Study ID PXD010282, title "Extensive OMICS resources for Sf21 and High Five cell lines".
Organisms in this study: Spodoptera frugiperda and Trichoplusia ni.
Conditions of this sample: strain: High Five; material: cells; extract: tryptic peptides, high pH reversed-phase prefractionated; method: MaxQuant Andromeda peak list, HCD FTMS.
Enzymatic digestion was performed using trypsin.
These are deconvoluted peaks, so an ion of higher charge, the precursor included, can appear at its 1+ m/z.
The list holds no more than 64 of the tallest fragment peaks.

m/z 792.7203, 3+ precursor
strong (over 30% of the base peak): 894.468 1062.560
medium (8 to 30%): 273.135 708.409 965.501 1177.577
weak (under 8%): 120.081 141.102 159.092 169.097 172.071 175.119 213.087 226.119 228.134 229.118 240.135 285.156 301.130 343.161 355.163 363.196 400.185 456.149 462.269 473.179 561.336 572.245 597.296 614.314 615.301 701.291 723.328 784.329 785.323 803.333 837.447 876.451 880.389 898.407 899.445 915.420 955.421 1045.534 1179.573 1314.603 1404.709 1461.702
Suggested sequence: NWGDVETLGNLDPAGEFVVSTR
Match probability: 99%
Runners-up: n/a
Formula: C104H158N28O36
Theoretical neutral mass: 2375.1394 Da
Precursor mass error: -0.1 ppm
Intensity explained: 95%
Bonds covered: 16 of 21
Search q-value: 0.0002
Precursor neutral mass: 2375.139 Da
Residues the ladder does not order: N1-W2, G3-D4, T7-L8, N10-L11, S20-T21
Labelled peaks:
1062.560,y10
894.468,y8
965.501,y9
708.409,y6
1177.577,y11
273.135,a2
561.336,y5
462.269,y4
837.447,y7
363.196,y3
473.179,b4
169.097,int(PA)
301.130,b2
141.102,int(PA-CO)
355.163,int(PAGE)
898.407,b8-NH3
172.071,int(GN)
400.185,int(GNLD)
955.421,b9-NH3
226.119,int(PAG)
572.245,b5
159.092,immonium W
175.119,y1
701.291,b6
915.420,b8
120.081,immonium F
285.156,int(LGN)
784.329,b7-H2O
229.118,int(VE)
228.134,int(NL)
1404.709,y13
213.087,int(DP)
456.149,b4-NH3
876.451,y8-H2O
1314.603,b12
343.161,int(NLD)
1045.534,y10-NH3